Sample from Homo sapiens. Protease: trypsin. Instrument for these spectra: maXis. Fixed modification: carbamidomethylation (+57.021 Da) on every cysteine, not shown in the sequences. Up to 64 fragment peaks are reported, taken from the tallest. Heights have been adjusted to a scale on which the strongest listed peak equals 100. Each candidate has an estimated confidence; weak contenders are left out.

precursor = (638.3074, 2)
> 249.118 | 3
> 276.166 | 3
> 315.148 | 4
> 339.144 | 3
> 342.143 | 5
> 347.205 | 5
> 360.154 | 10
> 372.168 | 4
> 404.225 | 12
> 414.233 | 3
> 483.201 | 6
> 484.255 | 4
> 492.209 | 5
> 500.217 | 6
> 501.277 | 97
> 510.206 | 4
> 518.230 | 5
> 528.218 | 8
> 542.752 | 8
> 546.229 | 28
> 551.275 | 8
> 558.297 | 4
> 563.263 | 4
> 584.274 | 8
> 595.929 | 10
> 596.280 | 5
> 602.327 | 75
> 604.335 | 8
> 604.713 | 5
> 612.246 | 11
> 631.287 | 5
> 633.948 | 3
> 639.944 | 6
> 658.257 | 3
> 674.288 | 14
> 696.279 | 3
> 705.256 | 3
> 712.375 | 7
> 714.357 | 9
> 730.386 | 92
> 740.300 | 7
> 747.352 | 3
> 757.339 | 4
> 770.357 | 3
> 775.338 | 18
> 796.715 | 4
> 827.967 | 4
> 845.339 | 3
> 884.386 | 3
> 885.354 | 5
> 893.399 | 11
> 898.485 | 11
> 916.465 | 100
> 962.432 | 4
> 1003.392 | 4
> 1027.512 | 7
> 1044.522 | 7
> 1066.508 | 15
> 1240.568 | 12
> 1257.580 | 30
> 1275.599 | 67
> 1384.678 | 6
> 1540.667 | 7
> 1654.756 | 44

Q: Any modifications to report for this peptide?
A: None.

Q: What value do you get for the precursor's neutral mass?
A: Mass (neutral) 1274.600 Da, computed as (m/z − 1.00728) × 2.

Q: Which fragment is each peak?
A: y2 +TR 276.166, y3 +A 347.205, y4 +G 404.225, y5 +P 501.277, y6 +T 602.327, y7 +Q 730.386, y8 +W 916.465, y9 +Q 1044.522, y10++ +G 551.275, b4 360.154, b5 +W 546.229, b6 +Q 674.288, b7 +T 775.338, y5-NH3 484.255, y7-H2O 712.375, b4-H2O 342.143, b5-H2O 528.218, prec 1275.599, QW internal 315.148, GQW internal 372.168

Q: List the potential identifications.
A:
1. SSGQWQTPGATR | 99%

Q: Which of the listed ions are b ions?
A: b4, b5, b6 and b7.

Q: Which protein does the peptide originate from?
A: Complement C2 (C2, P06681), residues 66 to 77.